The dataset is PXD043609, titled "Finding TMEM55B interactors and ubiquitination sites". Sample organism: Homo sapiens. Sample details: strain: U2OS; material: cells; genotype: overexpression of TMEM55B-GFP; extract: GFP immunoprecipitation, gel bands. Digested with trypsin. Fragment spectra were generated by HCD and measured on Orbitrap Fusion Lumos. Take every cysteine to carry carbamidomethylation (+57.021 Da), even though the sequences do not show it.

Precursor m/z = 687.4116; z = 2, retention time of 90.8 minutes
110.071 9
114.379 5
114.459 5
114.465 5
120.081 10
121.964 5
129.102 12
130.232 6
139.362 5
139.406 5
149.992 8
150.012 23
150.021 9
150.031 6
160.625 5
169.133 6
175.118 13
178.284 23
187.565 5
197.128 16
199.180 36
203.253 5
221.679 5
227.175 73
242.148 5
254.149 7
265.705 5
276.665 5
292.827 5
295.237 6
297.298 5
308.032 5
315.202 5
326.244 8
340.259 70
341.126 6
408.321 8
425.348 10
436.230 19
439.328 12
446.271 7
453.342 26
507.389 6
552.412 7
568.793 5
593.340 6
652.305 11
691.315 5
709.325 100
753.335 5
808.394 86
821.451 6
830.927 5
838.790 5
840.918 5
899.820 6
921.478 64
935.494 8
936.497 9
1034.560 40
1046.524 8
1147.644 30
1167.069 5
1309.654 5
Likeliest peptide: LLLLLVGTDFNR
Certainty: confident
Calculated monoisotopic mass: 1372.8078 Da; Intensity explained: 66%; From protein: Dual E2 ubiquitin-conjugating enzyme/E3 ubiquitin-protein ligase BIRC6 (BIRC6, Q9NR09); Species: Homo sapiens
Peak annotations: {"120.081": "immonium F", "175.118": "y(1)", "199.180": "a(2)", "227.175": "b(2)", "326.244": "internal LLV", "340.259": "b(3)", "425.348": "a(4)", "436.230": "y(3)", "439.328": "internal LLLV", "453.342": "b(4)", "652.305": "y(5)", "691.315": "y(6)-H2O", "709.325": "y(6)", "808.394": "y(7)", "921.478": "y(8)", "1034.560": "y(9)", "1147.644": "y(10)"}